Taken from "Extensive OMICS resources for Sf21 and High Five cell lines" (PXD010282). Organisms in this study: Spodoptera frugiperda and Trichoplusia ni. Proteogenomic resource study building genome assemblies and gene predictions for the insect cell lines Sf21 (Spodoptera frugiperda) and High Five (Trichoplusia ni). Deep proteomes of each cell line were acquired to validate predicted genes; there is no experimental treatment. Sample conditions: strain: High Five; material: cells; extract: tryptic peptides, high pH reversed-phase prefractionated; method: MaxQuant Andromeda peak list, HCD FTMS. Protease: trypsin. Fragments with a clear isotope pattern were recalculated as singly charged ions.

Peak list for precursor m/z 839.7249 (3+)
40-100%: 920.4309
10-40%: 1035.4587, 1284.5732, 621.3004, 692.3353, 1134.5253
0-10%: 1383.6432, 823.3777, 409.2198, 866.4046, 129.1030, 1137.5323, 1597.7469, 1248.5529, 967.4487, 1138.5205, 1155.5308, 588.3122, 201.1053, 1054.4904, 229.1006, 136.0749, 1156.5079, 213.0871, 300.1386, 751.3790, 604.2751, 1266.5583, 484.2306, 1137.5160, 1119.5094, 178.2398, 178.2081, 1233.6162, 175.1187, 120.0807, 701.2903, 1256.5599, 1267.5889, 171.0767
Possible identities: {"KPASGFYDTSTEVVDPMAPDFSR": "70%", "KPSAGFYDTSTEVVDPMAPDFSR": "20%"}
Peak identities, assuming the first: y8 = 920.4309, y9 = 1035.4587, b12 = 1284.5732, y5 = 621.3004, y6 = 692.3353, y10 = 1134.5253, b13 = 1383.6432, y7 = 823.3777, y3 = 409.2198, b8 = 866.4046, b15 = 1597.7469, b9 = 967.4487, b11 = 1155.5308, b6 = 588.3122, int PM-CO = 201.1053, b10 = 1054.4904, int PM = 229.1006, imm. Y = 136.0749, int DP = 213.0871, int PMA = 300.1386, b7 = 751.3790, y5-NH3 = 604.2751, b12-H2O = 1266.5583, b9++ = 484.2306, b11-H2O = 1137.5160, b21-H2O++ = 1119.5094, y1 = 175.1187, imm. F = 120.0807